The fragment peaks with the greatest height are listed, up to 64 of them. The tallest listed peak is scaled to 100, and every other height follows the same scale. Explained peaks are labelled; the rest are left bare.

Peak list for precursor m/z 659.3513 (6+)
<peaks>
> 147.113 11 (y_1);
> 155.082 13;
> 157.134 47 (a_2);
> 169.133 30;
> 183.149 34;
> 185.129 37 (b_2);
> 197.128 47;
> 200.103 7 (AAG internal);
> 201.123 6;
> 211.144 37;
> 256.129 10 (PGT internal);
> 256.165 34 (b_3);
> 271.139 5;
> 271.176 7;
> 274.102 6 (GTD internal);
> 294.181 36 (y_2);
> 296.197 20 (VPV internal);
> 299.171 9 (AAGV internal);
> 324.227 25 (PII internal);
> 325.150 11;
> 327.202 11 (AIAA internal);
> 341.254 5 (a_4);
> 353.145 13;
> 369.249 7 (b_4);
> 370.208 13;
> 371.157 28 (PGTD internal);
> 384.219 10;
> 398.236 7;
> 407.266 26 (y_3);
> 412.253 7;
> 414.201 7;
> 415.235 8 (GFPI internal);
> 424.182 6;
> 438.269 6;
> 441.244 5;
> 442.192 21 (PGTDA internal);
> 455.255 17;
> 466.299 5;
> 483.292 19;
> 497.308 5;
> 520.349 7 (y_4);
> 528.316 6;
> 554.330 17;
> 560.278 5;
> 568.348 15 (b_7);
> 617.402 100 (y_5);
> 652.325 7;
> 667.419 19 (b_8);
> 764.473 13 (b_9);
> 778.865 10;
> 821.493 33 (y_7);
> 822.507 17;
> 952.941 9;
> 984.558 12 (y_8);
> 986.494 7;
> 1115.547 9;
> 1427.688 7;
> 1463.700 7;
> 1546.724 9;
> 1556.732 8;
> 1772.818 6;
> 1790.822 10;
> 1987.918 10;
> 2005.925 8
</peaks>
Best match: AIAIAAGVPVVPGTDAPITSLHEAHEFSNTYGFPIIFK
Match confidence: 0.90
Precursor error: +0.6 ppm | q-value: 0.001 | Protein: Pyruvate carboxylase, mitochondrial (PC, P11498) | Residues: 157-194 | Organism: Homo sapiens | Observed mass: 3950.064 Da | Order not fixed by the main ion series: A1-I2, A5-G7, V10-T30, G32-F33

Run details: Source species: Homo sapiens. The proteins were cleaved with trypsin. What were the spectra measured on? Q Exactive HF. Note that fragments of known charge are reported as if singly charged.